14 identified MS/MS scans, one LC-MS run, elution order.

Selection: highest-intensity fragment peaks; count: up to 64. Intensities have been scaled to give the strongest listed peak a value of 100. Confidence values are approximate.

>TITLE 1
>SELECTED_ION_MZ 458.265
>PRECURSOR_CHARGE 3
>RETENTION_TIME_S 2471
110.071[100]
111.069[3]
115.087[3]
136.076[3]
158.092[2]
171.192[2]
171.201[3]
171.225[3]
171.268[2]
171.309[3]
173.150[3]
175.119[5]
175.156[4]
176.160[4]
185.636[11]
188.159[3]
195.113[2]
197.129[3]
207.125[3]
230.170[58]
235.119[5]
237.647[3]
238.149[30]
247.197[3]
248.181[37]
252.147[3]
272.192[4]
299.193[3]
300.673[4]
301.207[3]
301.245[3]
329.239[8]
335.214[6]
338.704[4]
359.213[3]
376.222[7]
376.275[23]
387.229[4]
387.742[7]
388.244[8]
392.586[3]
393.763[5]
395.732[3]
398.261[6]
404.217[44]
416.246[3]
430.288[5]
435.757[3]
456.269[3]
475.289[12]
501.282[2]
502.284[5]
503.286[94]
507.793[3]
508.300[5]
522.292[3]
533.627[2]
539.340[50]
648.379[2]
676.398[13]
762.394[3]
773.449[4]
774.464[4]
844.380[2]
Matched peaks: 110.071 is H immonium; 503.286 is b2; 230.170 is intact tag; 539.340 is y2; 404.217 is b1; 376.275 is y1; 676.398 is y3; 475.289 is a2; 376.222 is a1; 235.119 is internal-PH; 773.449 is y4; 338.704 is y3++; 387.229 is y4++; 136.076 is Y immonium; 435.757 is y5++; 207.125 is internal-PH-CO; 197.129 is internal-VP; 195.113 is internal-PP
Leading candidate: [+229.1629]-C[+71.0371]VPPHYK[+229.1629] (confidence 0.90)
Organism: Homo sapiens
Neutral mass: 1371.773 Da

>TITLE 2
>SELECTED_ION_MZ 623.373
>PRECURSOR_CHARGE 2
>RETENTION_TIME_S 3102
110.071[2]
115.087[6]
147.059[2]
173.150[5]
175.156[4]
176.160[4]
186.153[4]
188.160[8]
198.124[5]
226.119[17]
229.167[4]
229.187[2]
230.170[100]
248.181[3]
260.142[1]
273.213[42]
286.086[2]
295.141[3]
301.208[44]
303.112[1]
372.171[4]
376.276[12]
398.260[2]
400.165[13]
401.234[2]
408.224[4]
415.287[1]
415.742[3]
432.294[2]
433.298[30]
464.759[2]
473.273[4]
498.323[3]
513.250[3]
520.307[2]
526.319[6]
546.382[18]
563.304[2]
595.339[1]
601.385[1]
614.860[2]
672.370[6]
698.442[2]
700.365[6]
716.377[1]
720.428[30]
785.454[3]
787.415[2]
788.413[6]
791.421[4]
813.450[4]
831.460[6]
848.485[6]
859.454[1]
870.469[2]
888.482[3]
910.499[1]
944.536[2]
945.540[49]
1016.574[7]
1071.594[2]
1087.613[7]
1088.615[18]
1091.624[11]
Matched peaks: 230.170 is intact tag; 945.540 is y6; 301.208 is b1; 273.213 is a1; 433.298 is y2; 720.428 is y4; 546.382 is y3; 226.119 is internal-PQ; 400.165 is internal-PQC[+71.0371]; 376.276 is y1; 848.485 is y5; 700.365 is b4; 526.319 is b3; 831.460 is y5-NH3; 672.370 is a4; 198.124 is internal-PQ-CO; 473.273 is y6++; 813.450 is b5; 498.323 is a3; 785.454 is a5; 513.250 is internal-PQC[+71.0371]L; 398.260 is b2; 870.469 is b6; 614.860 is precursor-NH3++; 464.759 is y6-NH3++; 303.112 is internal-QC[+71.0371]; 415.287 is y2-H2O
Leading candidate: [+229.1629]-APQC[+71.0371]LGK[+229.1629] (confidence 0.90)
Organism: Homo sapiens
Neutral mass: 1244.731 Da

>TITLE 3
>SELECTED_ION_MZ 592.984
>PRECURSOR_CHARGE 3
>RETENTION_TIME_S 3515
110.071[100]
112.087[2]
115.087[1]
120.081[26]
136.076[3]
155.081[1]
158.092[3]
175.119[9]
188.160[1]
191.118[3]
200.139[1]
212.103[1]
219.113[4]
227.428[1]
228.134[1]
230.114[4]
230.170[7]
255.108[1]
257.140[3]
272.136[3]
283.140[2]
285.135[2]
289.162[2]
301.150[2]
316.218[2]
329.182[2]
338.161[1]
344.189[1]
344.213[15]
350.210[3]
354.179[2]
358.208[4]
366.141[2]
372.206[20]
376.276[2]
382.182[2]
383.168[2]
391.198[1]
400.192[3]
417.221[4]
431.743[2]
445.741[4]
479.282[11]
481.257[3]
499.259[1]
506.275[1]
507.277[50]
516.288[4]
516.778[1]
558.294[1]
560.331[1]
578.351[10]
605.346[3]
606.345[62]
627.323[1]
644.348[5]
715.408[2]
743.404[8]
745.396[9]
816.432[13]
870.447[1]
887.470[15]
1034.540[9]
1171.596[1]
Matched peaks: 110.071 is H immonium; 606.345 is b3; 507.277 is b2; 120.081 is F immonium; 372.206 is b4++; 887.470 is y8; 344.213 is b1; 816.432 is y7; 479.282 is a2; 578.351 is a3; 745.396 is y6; 175.119 is y1; 1034.540 is y9; 743.404 is b4; 230.170 is intact tag; 644.348 is y5; 230.114 is internal-TQ; 417.221 is y3; 516.288 is y4; 445.741 is b5++; 219.113 is internal-FA; 481.257 is b6++; 257.140 is internal-HF-CO; 272.136 is y2-NH3; 136.076 is Y immonium; 400.192 is y3-NH3; 158.092 is y1-NH3; 191.118 is internal-FA-CO; 285.135 is internal-HF; 715.408 is a4; 289.162 is y2; 112.087 is R-NH3 immonium; 329.182 is internal-TQV; 301.150 is internal-ATQ; 283.140 is internal-ATQ-H2O; 316.218 is a1; 228.134 is internal-QV; 200.139 is internal-QV-CO; 516.778 is b7++; 627.323 is y5-NH3; 212.103 is internal-TQ-H2O; 499.259 is y4-NH3; 870.447 is y8-NH3; 391.198 is internal-FAAT; 558.294 is b8-H2O++; 1171.596 is y10
Leading candidate: (tmt)-NYVHFAATQVQNR (confidence 0.99)
Chemical formula: C76[13C]4H122N23[15N]O22
Explained intensity: 93%
Organism: Homo sapiens
Neutral mass: 1775.930 Da
Order not fixed by the main ion series: none

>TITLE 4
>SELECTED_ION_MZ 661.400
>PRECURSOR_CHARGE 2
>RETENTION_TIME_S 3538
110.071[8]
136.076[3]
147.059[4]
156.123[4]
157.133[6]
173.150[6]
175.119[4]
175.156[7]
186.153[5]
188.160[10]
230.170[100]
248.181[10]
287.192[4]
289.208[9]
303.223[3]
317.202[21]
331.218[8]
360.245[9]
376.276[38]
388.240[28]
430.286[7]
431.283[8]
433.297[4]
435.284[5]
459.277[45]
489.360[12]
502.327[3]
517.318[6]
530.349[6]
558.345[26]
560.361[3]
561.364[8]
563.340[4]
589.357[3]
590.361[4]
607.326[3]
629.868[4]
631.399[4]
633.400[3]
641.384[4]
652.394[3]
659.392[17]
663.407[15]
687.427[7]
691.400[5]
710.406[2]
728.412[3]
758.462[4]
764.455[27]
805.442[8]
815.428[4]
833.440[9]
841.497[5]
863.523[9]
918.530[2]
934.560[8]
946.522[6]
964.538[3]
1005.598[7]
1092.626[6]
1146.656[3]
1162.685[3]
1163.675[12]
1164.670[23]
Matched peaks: 230.170 is intact tag; 459.277 is b3; 376.276 is y1; 388.240 is b2; 764.455 is y4; 558.345 is b4; 317.202 is b1; 659.392 is b5; 663.407 is y3; 489.360 is y2; 360.245 is a2; 289.208 is a1; 833.440 is b6; 863.523 is y5; 934.560 is y6; 805.442 is a6; 431.283 is a3; 1005.598 is y7; 530.349 is a4; 946.522 is b7; 631.399 is a5; 815.428 is b6-H2O; 641.384 is b5-H2O; 652.394 is precursor-H2O++; 918.530 is a7
Leading candidate: [+229.1629]-SAAVTC[+71.0371]LK[+229.1629] (confidence 0.90)
Organism: Homo sapiens
Neutral mass: 1320.785 Da

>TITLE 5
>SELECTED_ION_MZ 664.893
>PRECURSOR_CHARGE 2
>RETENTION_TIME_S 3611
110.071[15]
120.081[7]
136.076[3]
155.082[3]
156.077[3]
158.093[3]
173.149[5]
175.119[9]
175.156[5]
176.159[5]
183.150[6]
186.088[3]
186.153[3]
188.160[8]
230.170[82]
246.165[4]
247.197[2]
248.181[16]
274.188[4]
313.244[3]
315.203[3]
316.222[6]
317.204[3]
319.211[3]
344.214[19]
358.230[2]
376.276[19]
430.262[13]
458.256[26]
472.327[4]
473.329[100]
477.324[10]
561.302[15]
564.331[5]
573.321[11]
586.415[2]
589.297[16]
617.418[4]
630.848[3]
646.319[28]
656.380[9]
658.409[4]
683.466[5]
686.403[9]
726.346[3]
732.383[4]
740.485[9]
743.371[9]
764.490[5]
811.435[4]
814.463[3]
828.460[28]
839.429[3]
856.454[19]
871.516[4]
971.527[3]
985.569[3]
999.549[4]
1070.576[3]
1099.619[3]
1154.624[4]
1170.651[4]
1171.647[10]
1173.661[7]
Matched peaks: 473.329 is y2; 230.170 is intact tag; 646.319 is b4; 828.460 is a6; 458.256 is b2; 856.454 is b6; 344.214 is b1; 376.276 is y1; 589.297 is b3; 561.302 is a3; 430.262 is a2; 740.485 is y5; 743.371 is b5; 656.380 is precursor-NH3++; 316.222 is a1; 683.466 is y4; 155.082 is internal-GP; 839.429 is b6-NH3; 985.569 is y7; 726.346 is b5-NH3; 586.415 is y3
Leading candidate: (tmt)-NNMGPIPK(tmt) (confidence 0.99)
Chemical formula: C53[13C]8H103N13[15N]2O15S
Explained intensity: 65%
Organism: Homo sapiens
Neutral mass: 1327.771 Da
Order not fixed by the main ion series: none

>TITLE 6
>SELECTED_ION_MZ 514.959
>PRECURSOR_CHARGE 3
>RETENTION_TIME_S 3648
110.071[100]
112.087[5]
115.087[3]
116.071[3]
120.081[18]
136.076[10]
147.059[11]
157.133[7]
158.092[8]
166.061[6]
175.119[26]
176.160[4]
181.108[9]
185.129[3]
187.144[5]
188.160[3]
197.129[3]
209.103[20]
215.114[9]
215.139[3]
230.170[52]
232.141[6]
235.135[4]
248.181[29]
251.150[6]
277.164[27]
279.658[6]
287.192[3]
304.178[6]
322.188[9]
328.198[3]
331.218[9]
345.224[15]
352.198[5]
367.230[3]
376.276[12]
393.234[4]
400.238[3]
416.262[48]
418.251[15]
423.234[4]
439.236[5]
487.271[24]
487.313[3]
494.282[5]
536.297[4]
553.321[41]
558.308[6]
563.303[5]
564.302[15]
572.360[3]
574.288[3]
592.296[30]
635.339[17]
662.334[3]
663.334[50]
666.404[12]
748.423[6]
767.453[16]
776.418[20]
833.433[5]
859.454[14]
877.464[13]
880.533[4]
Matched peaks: 110.071 is H immonium; 230.170 is intact tag; 663.334 is b4; 416.262 is y4; 553.321 is y5; 592.296 is b3; 277.164 is y5++; 175.119 is y1; 776.418 is b5; 209.103 is internal-HA; 635.339 is a4; 767.453 is y7; 418.251 is b2; 345.224 is y3; 859.454 is b6-H2O; 877.464 is b6; 666.404 is y6; 331.218 is b1; 215.114 is y2-NH3; 181.108 is internal-HA-CO; 322.188 is internal-IHA; 158.092 is y1-NH3; 157.133 is internal-AL-CO; 232.141 is y2; 748.423 is a5; 251.150 is internal-IH; 112.087 is R-NH3 immonium; 352.198 is internal-TIH; 187.144 is internal-LT-CO; 880.533 is y8; 423.234 is internal-TIHA; 536.297 is y5-NH3; 215.139 is internal-LT; 400.238 is b2-H2O; 574.288 is b3-H2O; 328.198 is y3-NH3; 197.129 is internal-LT-H2O; 185.129 is internal-AL
Leading candidate: [+229.1629]-TSC[+71.0371]ALTIHAIGR (confidence 0.90)
Organism: Homo sapiens
Neutral mass: 1541.855 Da

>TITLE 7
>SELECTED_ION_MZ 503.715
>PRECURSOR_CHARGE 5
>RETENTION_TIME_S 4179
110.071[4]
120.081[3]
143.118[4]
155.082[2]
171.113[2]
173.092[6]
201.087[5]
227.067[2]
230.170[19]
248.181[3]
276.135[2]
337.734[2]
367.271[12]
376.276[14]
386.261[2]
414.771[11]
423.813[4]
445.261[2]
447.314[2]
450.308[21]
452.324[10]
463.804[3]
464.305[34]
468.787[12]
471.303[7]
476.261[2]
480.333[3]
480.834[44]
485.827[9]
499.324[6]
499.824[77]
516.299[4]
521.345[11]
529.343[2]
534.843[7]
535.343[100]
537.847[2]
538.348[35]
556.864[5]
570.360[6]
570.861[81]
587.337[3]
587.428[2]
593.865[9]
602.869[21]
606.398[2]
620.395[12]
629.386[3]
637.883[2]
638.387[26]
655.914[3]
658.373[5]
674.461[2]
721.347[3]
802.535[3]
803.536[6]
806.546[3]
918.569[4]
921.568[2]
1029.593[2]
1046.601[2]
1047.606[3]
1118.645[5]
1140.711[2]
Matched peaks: 535.343 is b7++; 570.861 is b8++; 499.824 is b6++; 480.834 is y5++; 538.348 is y6++; 464.305 is b5++; 638.387 is y8++; 602.869 is y7++; 230.170 is intact tag; 376.276 is y1; 620.395 is b9++; 367.271 is y2++; 414.771 is b4++; 452.324 is y4++; 593.865 is y7-H2O++; 173.092 is internal-AE-CO; 201.087 is internal-AE; 143.118 is internal-VA-CO; 423.813 is y3++; 655.914 is b10++; 629.386 is y8-H2O++; 171.113 is internal-VA; 587.428 is b1; 155.082 is internal-PG; 337.734 is b2++; 529.343 is y6-H2O++; 386.261 is b3++; 674.461 is b2; 1140.711 is b8
Leading candidate: (tmt)-K(tmt)SPGVAAAVAEDGGLK(tmt)K(tmt) (confidence 0.99)
Chemical formula: C101[13C]16H200N24[15N]4O31
Explained intensity: 77%
Organism: Homo sapiens
Neutral mass: 2513.539 Da
Order not fixed by the main ion series: none

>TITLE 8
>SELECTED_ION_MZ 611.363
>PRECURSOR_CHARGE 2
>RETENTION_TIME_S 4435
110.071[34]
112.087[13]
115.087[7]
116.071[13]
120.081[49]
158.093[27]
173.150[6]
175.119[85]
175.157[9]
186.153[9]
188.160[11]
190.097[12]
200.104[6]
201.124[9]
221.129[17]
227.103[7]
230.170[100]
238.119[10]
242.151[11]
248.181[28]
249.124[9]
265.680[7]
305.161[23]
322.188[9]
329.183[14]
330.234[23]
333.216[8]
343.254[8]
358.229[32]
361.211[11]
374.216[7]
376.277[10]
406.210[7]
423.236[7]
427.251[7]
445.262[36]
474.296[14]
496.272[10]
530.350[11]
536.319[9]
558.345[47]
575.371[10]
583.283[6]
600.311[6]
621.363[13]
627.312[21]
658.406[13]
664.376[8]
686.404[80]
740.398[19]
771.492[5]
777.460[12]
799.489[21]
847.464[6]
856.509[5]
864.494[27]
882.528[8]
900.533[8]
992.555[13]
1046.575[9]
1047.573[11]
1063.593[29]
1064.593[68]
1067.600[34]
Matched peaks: 230.170 is intact tag; 175.119 is y1; 686.404 is b4; 120.081 is F immonium; 558.345 is b3; 445.262 is b2; 358.229 is b1; 864.494 is y7; 158.093 is y1-NH3; 305.161 is y2-NH3; 330.234 is a1; 799.489 is b5; 221.129 is internal-TF-CO; 329.183 is internal-SLQ; 658.406 is a4; 112.087 is R-NH3 immonium; 777.460 is y6; 242.151 is internal-LQ; 530.350 is a3; 249.124 is internal-TF; 322.188 is y2; 536.319 is y4; 201.124 is internal-SL; 664.376 is y5; 882.528 is b6-H2O; 900.533 is b6; 406.210 is y3-NH3; 423.236 is y3; 427.251 is b2-H2O; 847.464 is y7-NH3; 771.492 is a5
Leading candidate: (tmt)-QSLQLTFR (confidence 0.99)
Chemical formula: C52[13C]4H93N14[15N]O15
Explained intensity: 61%
Organism: Homo sapiens
Neutral mass: 1220.711 Da
Order not fixed by the main ion series: none

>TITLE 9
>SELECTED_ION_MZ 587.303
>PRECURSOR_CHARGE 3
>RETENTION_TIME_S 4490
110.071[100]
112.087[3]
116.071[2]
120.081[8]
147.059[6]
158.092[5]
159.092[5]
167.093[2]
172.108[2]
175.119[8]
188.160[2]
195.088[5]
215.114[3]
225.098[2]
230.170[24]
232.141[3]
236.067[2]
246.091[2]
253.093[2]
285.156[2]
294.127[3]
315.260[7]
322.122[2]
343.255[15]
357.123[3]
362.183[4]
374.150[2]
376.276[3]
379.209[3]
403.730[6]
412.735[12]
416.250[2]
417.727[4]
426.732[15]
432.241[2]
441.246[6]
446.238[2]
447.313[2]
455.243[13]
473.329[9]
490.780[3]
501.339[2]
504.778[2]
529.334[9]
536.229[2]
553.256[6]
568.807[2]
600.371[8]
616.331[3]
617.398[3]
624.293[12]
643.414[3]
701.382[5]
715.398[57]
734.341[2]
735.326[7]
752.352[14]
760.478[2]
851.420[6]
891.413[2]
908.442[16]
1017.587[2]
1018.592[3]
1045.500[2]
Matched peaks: 110.071 is H immonium; 715.398 is b4; 230.170 is intact tag; 908.442 is y8; 343.255 is b1; 426.732 is b5++; 752.352 is y6; 455.243 is b6++; 624.293 is y5; 529.334 is b2; 120.081 is F immonium; 175.119 is y1; 600.371 is b3; 735.326 is y6-NH3; 315.260 is a1; 553.256 is y4; 851.420 is y7; 158.092 is y1-NH3; 195.088 is internal-HG; 159.092 is W immonium; 362.183 is y3-NH3; 417.727 is b5-H2O++; 379.209 is y3; 294.127 is internal-C[+71.0371]F-CO; 232.141 is y2; 215.114 is y2-NH3; 112.087 is R-NH3 immonium; 285.156 is internal-GVQ; 536.229 is y4-NH3; 225.098 is internal-DH-CO; 446.238 is b6-H2O++; 374.150 is internal-QAC[+71.0371]; 501.339 is a2; 167.093 is internal-HG-CO; 504.778 is b7++; 891.413 is y8-NH3; 253.093 is internal-DH; 246.091 is internal-AC[+71.0371]; 568.807 is b8++; 1045.500 is y9; 322.122 is internal-C[+71.0371]F
Leading candidate: [+229.1629]-LWADHGVQAC[+71.0371]FGR (confidence 0.90)
Organism: Homo sapiens
Neutral mass: 1758.887 Da

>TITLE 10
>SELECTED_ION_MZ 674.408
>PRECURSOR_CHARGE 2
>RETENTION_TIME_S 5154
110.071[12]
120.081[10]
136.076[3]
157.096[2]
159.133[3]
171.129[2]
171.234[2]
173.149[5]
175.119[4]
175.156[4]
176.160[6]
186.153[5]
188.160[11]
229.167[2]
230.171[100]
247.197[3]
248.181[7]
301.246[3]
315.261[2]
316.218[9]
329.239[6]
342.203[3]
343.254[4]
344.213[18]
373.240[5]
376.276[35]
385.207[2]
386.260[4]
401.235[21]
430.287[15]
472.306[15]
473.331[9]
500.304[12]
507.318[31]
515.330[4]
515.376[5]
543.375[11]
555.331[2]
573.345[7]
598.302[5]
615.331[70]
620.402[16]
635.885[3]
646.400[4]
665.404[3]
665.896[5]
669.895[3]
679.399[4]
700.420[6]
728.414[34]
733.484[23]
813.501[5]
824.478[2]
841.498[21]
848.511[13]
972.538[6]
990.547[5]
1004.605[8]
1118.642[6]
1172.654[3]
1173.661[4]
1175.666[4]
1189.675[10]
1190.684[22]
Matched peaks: 230.171 is intact tag; 615.331 is b4; 376.276 is y1; 728.414 is b5; 507.318 is y2; 733.484 is y4; 841.498 is b6; 401.235 is b2; 344.213 is b1; 620.402 is y3; 472.306 is a3; 848.511 is y5; 500.304 is b3; 316.218 is a1; 1004.605 is y7; 972.538 is b7; 700.420 is a5; 598.302 is b4-NH3; 665.896 is precursor-NH3++; 813.501 is a6; 373.240 is a2; 342.203 is internal-DLL; 665.404 is precursor-H2O++; 385.207 is internal-GVDL; 824.478 is b6-NH3; 157.096 is internal-GV
Leading candidate: (tmt)-NGVDLLMK(tmt) (confidence 0.99)
Chemical formula: C54[13C]8H108N12[15N]2O16S
Explained intensity: 68%
Neutral mass: 1346.801 Da
Order not fixed by the main ion series: none

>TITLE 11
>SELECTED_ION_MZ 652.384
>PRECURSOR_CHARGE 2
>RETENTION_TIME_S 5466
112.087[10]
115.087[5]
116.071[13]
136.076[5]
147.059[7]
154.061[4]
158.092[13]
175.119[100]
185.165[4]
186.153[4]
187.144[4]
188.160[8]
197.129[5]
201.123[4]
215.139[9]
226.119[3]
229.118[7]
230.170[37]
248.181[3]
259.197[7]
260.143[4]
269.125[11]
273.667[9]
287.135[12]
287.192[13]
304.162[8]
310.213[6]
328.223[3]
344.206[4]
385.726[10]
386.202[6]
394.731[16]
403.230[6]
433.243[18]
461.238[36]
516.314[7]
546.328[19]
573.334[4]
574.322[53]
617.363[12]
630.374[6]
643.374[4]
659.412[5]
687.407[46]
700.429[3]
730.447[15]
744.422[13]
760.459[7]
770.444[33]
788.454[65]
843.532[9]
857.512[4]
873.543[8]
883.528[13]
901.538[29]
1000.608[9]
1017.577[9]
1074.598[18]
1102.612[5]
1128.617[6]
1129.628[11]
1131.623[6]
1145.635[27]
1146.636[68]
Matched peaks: 175.119 is y1; 788.454 is b5; 574.322 is b3; 687.407 is b4; 230.170 is intact tag; 461.238 is b2; 770.444 is b5-H2O; 901.538 is b6; 546.328 is a3; 433.243 is a2; 730.447 is y6; 158.092 is y1-NH3; 883.528 is b6-H2O; 287.192 is b1; 287.135 is y2-NH3; 617.363 is y5; 112.087 is R-NH3 immonium; 1000.608 is b7; 1017.577 is y8; 843.532 is y7; 215.139 is internal-LT; 304.162 is y2; 873.543 is a6; 516.314 is y4; 229.118 is internal-VE; 760.459 is a5; 259.197 is a1; 386.202 is y3-NH3; 310.213 is internal-ILT-H2O; 403.230 is y3; 659.412 is a4; 197.129 is internal-LT-H2O; 201.123 is internal-VE-CO; 187.144 is internal-LT-CO; 643.374 is precursor-H2O++; 328.223 is internal-ILT
Leading candidate: [+229.1629]-GC[+71.0371]ILTLVER (confidence 0.90)
Neutral mass: 1302.753 Da

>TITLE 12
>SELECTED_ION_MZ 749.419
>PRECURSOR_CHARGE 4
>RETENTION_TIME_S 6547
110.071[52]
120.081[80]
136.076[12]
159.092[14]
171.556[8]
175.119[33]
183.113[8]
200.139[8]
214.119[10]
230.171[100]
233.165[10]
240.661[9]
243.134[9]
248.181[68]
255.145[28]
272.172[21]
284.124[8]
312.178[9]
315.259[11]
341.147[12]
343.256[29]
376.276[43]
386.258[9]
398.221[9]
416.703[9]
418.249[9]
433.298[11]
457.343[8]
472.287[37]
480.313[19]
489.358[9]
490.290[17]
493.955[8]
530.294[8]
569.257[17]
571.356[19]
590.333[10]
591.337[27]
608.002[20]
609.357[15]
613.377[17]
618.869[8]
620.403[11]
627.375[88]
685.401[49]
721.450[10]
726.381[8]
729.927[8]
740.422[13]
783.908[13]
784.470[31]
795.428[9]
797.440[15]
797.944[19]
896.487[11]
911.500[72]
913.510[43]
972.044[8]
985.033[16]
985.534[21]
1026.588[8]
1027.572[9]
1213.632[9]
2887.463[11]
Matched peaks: 230.171 is intact tag; 627.375 is b6++; 120.081 is F immonium; 911.500 is b11++; 110.071 is H immonium; 685.401 is y6; 913.510 is y8; 472.287 is y4; 175.119 is y1; 784.470 is y7; 343.256 is b1; 255.145 is y2-NH3; 272.172 is y2; 985.534 is b12++ isotope; 608.002 is b11+++; 480.313 is b2; 571.356 is y5; 797.944 is b9++ isotope; 569.257 is internal-PENLD; 985.033 is b12++; 797.440 is b9++; 609.357 is b3; 159.092 is W immonium; 740.422 is b8++; 341.147 is internal-PEN; 315.259 is a1; 896.487 is b5; 214.119 is internal-VN; 240.661 is b2++; 398.221 is b4++; 243.134 is internal-IE; 795.428 is b4; 493.955 is b8+++; 1026.588 is y9
Leading candidate: (tmt)-LHEWTK(tmt)PENLDFIEVNVSLPR (confidence 0.99)
Chemical formula: C132[13C]8H218N32[15N]2O38
Explained intensity: 70%
Organism: Homo sapiens
Neutral mass: 2993.647 Da
Order not fixed by the main ion series: P7-E8, L10-D11, S18-L19

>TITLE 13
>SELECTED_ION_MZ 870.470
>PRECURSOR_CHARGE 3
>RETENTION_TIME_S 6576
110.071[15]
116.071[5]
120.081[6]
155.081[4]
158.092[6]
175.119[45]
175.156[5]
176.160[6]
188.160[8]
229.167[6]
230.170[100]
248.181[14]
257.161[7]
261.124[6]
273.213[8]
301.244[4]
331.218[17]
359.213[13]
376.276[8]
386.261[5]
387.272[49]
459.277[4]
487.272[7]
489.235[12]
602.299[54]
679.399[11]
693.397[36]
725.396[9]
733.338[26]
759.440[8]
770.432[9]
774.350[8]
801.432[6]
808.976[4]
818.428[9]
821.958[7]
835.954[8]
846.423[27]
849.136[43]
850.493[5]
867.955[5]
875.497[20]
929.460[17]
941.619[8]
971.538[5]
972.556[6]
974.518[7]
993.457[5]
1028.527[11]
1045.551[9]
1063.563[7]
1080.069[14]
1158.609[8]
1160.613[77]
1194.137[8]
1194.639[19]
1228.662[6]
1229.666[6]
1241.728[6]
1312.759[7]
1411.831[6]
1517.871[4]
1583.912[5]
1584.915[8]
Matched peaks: 230.170 is intact tag; 1160.613 is y10; 602.299 is b4; 387.272 is y3; 175.119 is y1; 849.136 is precursor-CH4SO+++; 846.423 is b6; 733.338 is b5; 875.497 is y7; 331.218 is a1; 929.460 is b7-CH4SO; 359.213 is b1; 489.235 is internal-PYLD; 1028.527 is b8-CH4SO; 818.428 is a6; 725.396 is b9++; 1045.551 is y9-H2O; 759.440 is y11++; 1063.563 is y9; 487.272 is b3; 257.161 is y2-NH3; 158.092 is y1-NH3; 261.124 is internal-PY; 993.457 is b7; 867.955 is b12++; 459.277 is a3; 808.976 is y12++; 155.081 is internal-PG; 1517.871 is y11
Leading candidate: (tmt)-EGADMLM(ox)VK(tmt)PGMPYLDIVR (confidence 0.99)
Chemical formula: C110[13C]8H195N25[15N]2O32S3
Explained intensity: 67%
Organism: Homo sapiens
Neutral mass: 2608.388 Da
Order not fixed by the main ion series: G2-A3, G11-M12, P13-D16, I17-V18

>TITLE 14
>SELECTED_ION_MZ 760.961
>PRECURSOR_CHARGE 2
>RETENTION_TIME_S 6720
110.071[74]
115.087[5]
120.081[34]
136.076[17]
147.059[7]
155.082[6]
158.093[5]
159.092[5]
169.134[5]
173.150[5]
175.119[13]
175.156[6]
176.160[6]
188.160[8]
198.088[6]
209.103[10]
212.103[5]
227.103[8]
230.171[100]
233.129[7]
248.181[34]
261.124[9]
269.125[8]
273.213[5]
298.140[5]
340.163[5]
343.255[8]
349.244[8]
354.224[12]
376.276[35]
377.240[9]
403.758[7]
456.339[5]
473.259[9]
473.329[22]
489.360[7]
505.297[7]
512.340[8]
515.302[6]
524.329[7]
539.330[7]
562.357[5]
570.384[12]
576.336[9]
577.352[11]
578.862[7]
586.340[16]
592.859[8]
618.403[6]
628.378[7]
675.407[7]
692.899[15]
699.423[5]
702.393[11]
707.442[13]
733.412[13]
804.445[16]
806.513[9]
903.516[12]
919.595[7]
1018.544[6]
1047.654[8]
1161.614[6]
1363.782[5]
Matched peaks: 230.171 is intact tag; 376.276 is y1; 120.081 is F immonium; 903.516 is b6; 377.240 is b1; 576.336 is b3; 349.244 is a1; 505.297 is b2; 675.407 is b4; 489.360 is y2; 618.403 is y3
Leading candidate: (tmt)-FQAVLDELK(tmt) (confidence 0.99)
Chemical formula: C65[13C]8H119N13[15N]2O19
Explained intensity: 31%
Organism: Homo sapiens
Neutral mass: 1519.907 Da
Order not fixed by the main ion series: L5-D6
Probably co-isolated: (tmt)-QDLFAVDTQVGTVTSLTAGGSGGSWK(tmt) (4+), giving 473.259 is b2; 562.357 is y2; 586.340 is b3; 733.412 is b4; 804.445 is b5; 1018.544 is b7

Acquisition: Sample organism: Homo sapiens. The study asks how homozygous knockout of HBB in the human erythroid progenitor cell line HUDEP2 leads to up-regulation of HBG1/2 (fetal globin). Wild-type and HBB-knockout cells (three biological replicates each) were compared by ATAC-seq, RNA-seq, TMT-labelled proteomics and TiO2-enriched phosphoproteomics. Sample conditions: strain: HUDEP2; material: cells; mixed conditions: wild type and HBB knockout. The digest was prepared with trypsin. These are HCD spectra acquired on LTQ Orbitrap.